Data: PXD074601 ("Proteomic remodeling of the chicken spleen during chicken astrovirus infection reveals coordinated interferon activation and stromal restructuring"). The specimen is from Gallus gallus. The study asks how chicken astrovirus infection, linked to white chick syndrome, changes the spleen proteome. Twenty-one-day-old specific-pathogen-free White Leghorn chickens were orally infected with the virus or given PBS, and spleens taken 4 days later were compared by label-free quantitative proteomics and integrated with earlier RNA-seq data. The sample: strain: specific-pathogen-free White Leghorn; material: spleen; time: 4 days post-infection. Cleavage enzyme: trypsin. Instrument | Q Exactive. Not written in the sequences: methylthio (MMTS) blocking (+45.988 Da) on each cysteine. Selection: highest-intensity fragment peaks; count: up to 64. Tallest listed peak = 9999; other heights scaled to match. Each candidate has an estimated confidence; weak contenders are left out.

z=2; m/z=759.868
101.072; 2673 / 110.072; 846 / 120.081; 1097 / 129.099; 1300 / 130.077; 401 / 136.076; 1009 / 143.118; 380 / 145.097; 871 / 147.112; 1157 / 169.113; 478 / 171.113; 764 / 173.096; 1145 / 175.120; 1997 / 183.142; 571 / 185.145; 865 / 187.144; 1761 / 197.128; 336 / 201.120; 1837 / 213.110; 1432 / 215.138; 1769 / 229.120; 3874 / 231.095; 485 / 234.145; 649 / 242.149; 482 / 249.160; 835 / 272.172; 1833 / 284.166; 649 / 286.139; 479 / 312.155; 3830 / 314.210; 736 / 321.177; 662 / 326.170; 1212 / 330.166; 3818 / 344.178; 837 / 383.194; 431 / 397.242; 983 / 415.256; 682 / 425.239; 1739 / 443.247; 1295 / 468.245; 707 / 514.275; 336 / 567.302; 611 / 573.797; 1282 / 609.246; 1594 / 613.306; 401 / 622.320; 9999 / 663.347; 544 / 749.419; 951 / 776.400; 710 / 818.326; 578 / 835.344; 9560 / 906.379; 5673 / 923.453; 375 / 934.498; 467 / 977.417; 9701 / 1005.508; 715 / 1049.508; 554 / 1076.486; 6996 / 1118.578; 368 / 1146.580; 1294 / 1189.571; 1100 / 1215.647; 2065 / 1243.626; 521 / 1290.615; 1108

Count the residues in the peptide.
A total of 14 residues.

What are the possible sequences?
VETIVAAPEGCVER
Confidence in the match: very high, 99%
Could also be: nothing close

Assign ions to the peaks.
143.118 = internal-VA-CO; 171.113 = internal-VA; 175.120 = y1; 187.144 = internal-TI-CO; 197.128 = internal-TI-H2O; 201.120 = a2; 215.138 = internal-TI; 229.120 = b2; 231.095 = internal-ET; 242.149 = internal-VAA; 312.155 = b3-H2O; 314.210 = internal-TIV; 330.166 = b3; 415.256 = a4; 425.239 = b4-H2O; 443.247 = b4; 609.246 = y5; 835.344 = y7; 906.379 = y8; 977.417 = y9; 1076.486 = y10; 1189.571 = y11; 1290.615 = y12

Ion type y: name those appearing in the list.
y1, y5, y7, y8, y9, y10, y11 and y12.

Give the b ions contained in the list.
b2, b3 and b4.

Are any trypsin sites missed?
Zero.